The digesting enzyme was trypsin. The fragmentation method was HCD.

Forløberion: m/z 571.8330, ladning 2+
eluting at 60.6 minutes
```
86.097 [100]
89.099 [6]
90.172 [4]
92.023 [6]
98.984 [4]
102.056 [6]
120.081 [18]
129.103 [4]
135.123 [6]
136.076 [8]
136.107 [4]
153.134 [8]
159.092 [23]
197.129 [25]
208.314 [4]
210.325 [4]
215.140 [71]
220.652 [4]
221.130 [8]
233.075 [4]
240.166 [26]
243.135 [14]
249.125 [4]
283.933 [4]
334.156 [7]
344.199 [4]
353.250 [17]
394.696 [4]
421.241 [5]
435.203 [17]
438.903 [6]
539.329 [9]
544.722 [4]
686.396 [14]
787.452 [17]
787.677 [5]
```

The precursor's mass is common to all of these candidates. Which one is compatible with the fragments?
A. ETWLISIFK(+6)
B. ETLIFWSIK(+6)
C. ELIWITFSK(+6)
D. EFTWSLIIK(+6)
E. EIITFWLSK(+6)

Candidate E.

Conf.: almost certain, 99%
Labelled peaks:
* 86.097 = imm L/I
* 102.056 = a1
* 120.081 = imm F
* 135.123 = y1-H2O
* 136.107 = y1-NH3
* 153.134 = y1
* 159.092 = imm W
* 215.140 = a2
* 221.130 = internal TF-CO
* 240.166 = y2
* 243.135 = b2
* 249.125 = internal TF
* 334.156 = internal FW
* 353.250 = y3
* 435.203 = internal TFW
* 539.329 = y4
* 686.396 = y5
* 787.452 = y6